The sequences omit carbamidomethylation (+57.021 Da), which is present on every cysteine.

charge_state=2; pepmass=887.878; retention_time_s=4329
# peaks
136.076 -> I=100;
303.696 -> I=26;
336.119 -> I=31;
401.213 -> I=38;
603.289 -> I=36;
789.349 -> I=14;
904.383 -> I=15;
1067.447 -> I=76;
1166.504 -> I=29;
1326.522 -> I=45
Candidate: GDYICVYDADAMPER
Match probability: 99%
Mods: only the fixed ones; Matched intensity: 94%; Backbone bonds with an ion: 8 of 14; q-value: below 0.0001; Measured neutral mass: 1773.741 Da; Residues the ladder does not order: G1-Y3, A9-D10, A11-M12, P13-R15
Assignments: 136.076 [immonium Y] | 336.119 [b3] | 401.213 [y3] | 603.289 [y5] | 789.349 [y7] | 904.383 [y8] | 1067.447 [y9] | 1166.504 [y10] | 1326.522 [y11]

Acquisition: The specimen is from Streptococcus mutans serotype C. Recorded for this sample: material: cytoplasmic membrane; medium: Terleckyj defined medium; genotype: sfp deletion. Digestion enzyme: trypsin. The spectra were recorded on Q Exactive HF.